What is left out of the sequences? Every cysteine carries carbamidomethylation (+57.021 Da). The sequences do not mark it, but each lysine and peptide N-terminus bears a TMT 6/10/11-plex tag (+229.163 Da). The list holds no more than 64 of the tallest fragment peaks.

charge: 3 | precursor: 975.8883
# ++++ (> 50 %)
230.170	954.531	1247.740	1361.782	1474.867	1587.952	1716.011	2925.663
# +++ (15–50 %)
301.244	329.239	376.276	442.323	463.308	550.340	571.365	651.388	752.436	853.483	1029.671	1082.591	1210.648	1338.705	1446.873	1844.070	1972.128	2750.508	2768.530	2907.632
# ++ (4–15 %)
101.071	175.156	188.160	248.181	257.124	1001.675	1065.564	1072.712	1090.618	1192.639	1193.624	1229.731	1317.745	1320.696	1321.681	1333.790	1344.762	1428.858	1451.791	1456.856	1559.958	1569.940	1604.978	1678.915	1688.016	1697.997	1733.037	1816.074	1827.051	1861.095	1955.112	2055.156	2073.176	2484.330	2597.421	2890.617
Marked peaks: y1 +K (376.276); y2 +S (463.308); y3 +S (550.340); y4 +T (651.388); y5 +T (752.436); y6 +T (853.483); y7 +T (954.531); y8 +Q (1082.591); y9 +Q (1210.648); y10 +Q (1338.705); y11 +L (1451.791); y13 +NL (1678.915); y17 (2484.330); y18 +L (2597.421); b1 +V (329.239); b2 +L (442.323); b3 +E (571.365); b5 +TK (1029.671); b6 +W(+31.99) (1247.740); b7 +N (1361.782); b8 +L (1474.867); b9 +L (1587.952); b10 +Q (1716.011); b11 +Q (1844.070); b12 +Q (1972.128); b13 +T (2073.176); y8-NH3 (1065.564); y9-H2O (1192.639); y9-NH3 (1193.624); y10-H2O (1320.696); y10-NH3 (1321.681); b6-H2O (1229.731); b7-NH3 (1344.762); b8-H2O (1456.856); b9-H2O (1569.940); b10-H2O (1697.997); b11-NH3 (1827.051); b12-NH3 (1955.112); b13-H2O (2055.156); a1 (301.244); a5 (1001.675); a7 (1333.790); a8 (1446.873); a9 (1559.958); a10 (1688.016); a11 (1816.074); precursor (2925.663); internal-QQ (257.124); Imm-Q (101.071); cleaved tag (230.170)
Likeliest peptide: VLETKW(+31.99)NLLQQQTTTTSSK
Confidence: high
Calculated mass: 2924.6427 Da
Share of listed intensity explained: 87%
Bond coverage: 17 of 18
Species: Homo sapiens
Measured neutral mass: 2924.643 Da
Order taken from the database: T4-K5

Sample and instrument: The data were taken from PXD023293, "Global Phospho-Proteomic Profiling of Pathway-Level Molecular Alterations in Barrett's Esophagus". Sample source (organism): Homo sapiens. Conditions of this sample: material: esophageal biopsy; multiplexed: Barrett's esophagus, paired adjacent normal and non-Barrett's control biopsies. The peptides result from digestion with trypsin. What were the spectra measured on? Q Exactive HF-X. The software merged each recognised isotope cluster into one peak at charge 1.